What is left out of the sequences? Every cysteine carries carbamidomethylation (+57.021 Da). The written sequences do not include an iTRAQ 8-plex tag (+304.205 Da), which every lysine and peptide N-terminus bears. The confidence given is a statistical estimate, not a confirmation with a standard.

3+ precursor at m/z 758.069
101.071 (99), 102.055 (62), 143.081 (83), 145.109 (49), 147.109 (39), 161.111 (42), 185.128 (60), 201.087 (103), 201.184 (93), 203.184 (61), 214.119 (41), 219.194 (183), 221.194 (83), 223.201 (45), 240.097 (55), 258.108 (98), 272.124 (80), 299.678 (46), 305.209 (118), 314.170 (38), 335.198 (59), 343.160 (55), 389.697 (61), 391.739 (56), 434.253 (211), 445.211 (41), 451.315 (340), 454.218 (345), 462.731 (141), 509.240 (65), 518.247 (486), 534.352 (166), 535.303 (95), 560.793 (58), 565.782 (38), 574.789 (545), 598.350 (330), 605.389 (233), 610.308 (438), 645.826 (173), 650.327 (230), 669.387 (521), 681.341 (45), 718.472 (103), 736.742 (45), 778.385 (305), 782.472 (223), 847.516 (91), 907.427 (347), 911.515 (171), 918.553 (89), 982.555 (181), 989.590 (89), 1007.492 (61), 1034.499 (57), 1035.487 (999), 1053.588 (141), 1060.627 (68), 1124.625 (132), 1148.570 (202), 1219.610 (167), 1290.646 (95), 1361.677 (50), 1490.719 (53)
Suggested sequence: ETDQEQIAAAELAM(+15.99)K
Confidence: 0.99
Modified residues: oxidation on M14
Theoretical neutral mass: 2271.1878 Da
Intensity explained: 68%
Protein's organism: Phaeodactylum tricornutum
Neutral mass: 2271.185 Da
Assignments:
y1 451.315
y2 598.350
y2(2+) 299.678
y3 669.387
y3(2+) 335.198
y4 782.472
y4(2+) 391.739
y5 911.515
y6 982.555
y7 1053.588
y8 1124.625
b1 434.253
b2 535.303
b3 650.327
b4 778.385
b5 907.427
b6 1035.487
b7 1148.570
b8 1219.610
b9 1290.646
b10 1361.677
b11 1490.719
y2-CH4SO 534.352
y3-CH4SO 605.389
y4-CH4SO 718.472
y5-CH4SO 847.516
y6-CH4SO 918.553
y7-CH4SO 989.590
y8-CH4SO 1060.627
a6 1007.492
internal-AA 143.081
internal-IA 185.128
internal-AE 201.087
internal-AAA 214.119
internal-QE-H2O 240.097
internal-QE 258.108
internal-AAE 272.124
internal-AEL 314.170
internal-AAAE 343.160
imm. Q 101.071
imm. E 102.055
cleaved tag 305.209

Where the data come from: Source species: Phaeodactylum tricornutum. Experimental condition: material: cells. The protease here was trypsin. For these measurements the instrument was LTQ Orbitrap Velos.